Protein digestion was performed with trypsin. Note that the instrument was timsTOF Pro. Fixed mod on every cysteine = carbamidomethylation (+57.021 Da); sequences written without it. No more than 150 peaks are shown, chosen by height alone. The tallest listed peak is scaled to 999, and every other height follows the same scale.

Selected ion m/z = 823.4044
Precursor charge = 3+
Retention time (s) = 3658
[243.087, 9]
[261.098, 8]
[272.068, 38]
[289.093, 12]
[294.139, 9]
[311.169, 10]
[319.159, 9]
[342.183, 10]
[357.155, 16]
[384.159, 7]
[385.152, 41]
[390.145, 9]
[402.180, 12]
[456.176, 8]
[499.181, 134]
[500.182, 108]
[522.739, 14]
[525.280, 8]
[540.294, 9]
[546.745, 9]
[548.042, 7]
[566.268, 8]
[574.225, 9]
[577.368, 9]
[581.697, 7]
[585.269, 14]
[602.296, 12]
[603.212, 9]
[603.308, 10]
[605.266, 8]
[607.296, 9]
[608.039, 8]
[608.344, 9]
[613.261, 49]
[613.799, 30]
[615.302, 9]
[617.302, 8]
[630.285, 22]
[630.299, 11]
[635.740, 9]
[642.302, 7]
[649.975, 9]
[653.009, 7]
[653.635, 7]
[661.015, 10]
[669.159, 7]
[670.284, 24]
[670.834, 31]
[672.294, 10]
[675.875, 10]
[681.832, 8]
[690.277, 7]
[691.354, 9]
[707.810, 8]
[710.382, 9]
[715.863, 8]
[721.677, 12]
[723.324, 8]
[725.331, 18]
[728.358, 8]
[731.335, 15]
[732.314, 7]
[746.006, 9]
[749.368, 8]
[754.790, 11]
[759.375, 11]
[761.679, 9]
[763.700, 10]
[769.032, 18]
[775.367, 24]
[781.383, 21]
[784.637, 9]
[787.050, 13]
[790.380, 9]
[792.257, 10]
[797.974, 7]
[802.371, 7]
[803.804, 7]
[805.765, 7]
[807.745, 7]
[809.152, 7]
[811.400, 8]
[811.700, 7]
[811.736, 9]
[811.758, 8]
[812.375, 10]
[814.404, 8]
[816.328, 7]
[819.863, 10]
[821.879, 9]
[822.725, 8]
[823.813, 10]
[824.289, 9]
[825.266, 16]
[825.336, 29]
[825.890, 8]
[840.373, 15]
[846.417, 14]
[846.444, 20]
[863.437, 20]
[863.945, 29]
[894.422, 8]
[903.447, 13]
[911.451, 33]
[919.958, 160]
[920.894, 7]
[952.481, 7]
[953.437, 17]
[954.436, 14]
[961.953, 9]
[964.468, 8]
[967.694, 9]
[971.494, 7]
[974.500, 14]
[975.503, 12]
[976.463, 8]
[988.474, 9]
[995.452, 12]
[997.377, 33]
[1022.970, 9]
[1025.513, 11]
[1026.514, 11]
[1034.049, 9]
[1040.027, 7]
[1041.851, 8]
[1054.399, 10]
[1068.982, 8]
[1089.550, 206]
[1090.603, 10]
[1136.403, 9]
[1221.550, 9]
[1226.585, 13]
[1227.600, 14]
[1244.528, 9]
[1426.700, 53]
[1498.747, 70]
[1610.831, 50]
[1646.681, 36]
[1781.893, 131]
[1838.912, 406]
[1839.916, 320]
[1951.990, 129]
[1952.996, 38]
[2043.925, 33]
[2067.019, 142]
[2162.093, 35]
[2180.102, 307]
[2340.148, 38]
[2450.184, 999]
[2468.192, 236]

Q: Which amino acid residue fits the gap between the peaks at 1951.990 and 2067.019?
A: The difference is 115.029, which corresponds to aspartate (D), residue mass 115.027.

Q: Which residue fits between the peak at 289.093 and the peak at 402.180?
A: The spacing of 113.087 matches leucine or isoleucine (L/I), whose residue mass is 113.084.

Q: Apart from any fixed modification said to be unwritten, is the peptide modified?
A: The answer is no.

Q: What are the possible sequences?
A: QCLDLGGNLASIHDQHTNSFLK (0.99)

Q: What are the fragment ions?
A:
* 261.098 = a2
* 272.068 = b2-NH3
* 289.093 = b2
* 385.152 = b3-NH3
* 402.180 = b3
* 602.296 = a5
* 608.344 = y5
* 613.261 = b5-NH3
* 613.799 = y10(2+)
* 630.285 = b5
* 670.284 = b6-NH3
* 681.832 = b13-NH3(2+)
* 749.368 = y13(2+)
* 840.373 = b8-H2O
* 846.444 = y7
* 911.451 = y17-NH3(2+)
* 919.958 = y17(2+)
* 953.437 = b9-H2O
* 954.436 = b9-H2O isotope
* 974.500 = y8
* 975.503 = y8 isotope
* 1022.970 = b19-NH3(2+)
* 1025.513 = y19-NH3(2+)
* 1226.585 = y10
* 1426.700 = y12
* 1610.831 = y14
* 1781.893 = y16
* 1838.912 = y17
* 1839.916 = y17 isotope
* 1951.990 = y18
* 1952.996 = y18 isotope
* 2043.925 = b19-H2O
* 2067.019 = y19
* 2162.093 = y20-H2O
* 2180.102 = y20
* 2340.148 = y21
* 2468.192 = parent

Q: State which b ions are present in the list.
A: b2, b3 and b5.

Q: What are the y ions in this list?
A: y5, y7, y8, y10, y12, y13, y14, y16, y17, y18, y19, y20 and y21.

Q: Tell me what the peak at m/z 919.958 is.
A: The m/z 919.958 peak is y17(2+), meaning the last 17 residues (GGNLASIHDQHTNSFLK), charge 2+.